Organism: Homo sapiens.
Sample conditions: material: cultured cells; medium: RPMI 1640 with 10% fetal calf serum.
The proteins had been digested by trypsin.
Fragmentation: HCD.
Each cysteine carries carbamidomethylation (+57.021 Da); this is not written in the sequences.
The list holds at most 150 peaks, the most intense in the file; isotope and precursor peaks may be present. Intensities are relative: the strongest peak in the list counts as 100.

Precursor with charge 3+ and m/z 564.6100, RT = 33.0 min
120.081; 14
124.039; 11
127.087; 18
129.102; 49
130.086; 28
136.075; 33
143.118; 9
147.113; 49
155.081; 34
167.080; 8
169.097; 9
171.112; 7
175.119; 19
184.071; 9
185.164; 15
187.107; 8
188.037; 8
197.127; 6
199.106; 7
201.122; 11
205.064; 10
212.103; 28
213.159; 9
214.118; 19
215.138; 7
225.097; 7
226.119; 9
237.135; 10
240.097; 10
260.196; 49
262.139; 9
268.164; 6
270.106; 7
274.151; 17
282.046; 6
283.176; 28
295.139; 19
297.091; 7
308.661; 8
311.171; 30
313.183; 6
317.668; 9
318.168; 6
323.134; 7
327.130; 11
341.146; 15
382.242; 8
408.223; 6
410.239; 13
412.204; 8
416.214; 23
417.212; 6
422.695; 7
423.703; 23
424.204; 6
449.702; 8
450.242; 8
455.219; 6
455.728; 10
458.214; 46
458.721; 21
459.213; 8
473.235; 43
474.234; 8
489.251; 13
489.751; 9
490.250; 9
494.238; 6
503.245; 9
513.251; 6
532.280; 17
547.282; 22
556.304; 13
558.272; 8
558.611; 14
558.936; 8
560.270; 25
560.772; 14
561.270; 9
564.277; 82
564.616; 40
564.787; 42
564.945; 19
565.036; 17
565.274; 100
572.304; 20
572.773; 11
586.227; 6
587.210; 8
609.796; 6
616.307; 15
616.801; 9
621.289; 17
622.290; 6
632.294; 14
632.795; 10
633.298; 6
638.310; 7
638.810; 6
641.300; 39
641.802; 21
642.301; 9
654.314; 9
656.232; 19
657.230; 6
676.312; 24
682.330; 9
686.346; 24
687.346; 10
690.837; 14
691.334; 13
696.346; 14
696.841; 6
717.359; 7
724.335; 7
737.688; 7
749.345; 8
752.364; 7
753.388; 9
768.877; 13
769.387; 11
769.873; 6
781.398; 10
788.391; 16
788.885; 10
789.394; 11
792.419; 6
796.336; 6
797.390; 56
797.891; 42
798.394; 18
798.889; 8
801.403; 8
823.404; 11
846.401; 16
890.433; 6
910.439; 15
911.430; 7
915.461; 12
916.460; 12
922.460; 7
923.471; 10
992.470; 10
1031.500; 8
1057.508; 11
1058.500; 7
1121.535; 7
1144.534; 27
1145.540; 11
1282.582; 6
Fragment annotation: y1 +K (147.113), y2 +D (262.139), y4 +PG (416.214), y5 +G (473.235), y6 +V (572.304), y7 +N (686.346), y8 +H (823.404), y8^2 (412.204), y9 +S (910.439), y10 +F (1057.508), y11 +S (1144.534), y11^2 (572.773), y12^2 +H (641.300), y13^2 +V (690.837), y15^2 +GV (768.877), y16^2 +G (797.390), b2 +PG (155.081), b3 +G (212.103), b4 +V (311.171), b5 +V (410.239), b6^2 +H (274.151), b7^2 +S (317.668), b8 +F (781.398), b10^2 +SH (503.245), b11^2 +N (560.270), b13^2 +VG (638.310), y1-18 (129.102), y1-17 (130.086), y5-18 (455.219), y12-18^2 (632.294), y16-18^2 (788.391), b7-18^2 (308.661), b10-18^2 (494.238), a2 (127.087), a4 (283.176), a5 (382.242), p-18^3 (558.272), p^3 (564.277), NV internal (214.118), HS internal (225.097), VH internal (237.135), PGD internal (270.106), GPGD internal (327.130), Imm-F (120.081), b7^2 isotope (318.168), y5 isotope (474.234), p-18^3 isotope (558.611), b11^2 isotope (560.772), b11^2 2nd isotope (561.270), p^3 isotope (564.616), p^3 2nd isotope (564.945), y12-18^2 isotope (632.795), y12-18^2 2nd isotope (633.298), b13^2 isotope (638.810), y12^2 isotope (641.802), y12^2 2nd isotope (642.301), y7 isotope (687.346), y13^2 isotope (691.334), y16^2 isotope (797.891), y16^2 2nd isotope (798.394), y16^2 3rd isotope (798.889), y11 isotope (1145.540)
Suggested sequence: PGGVVHSFSHNVGPGDK picked at isotope +1, 90%
Elemental formula: C74H111N23O23; Monoisotopic mass: 1689.8223 Da; Bonds covered: 15 of 16; Protein match: Myeloid-derived growth factor (MYDGF, Q969H8); Protein positions: 44-60; Observed mass: 1690.808 Da (M+1 peak); Order not shown by the fragments: P14-G15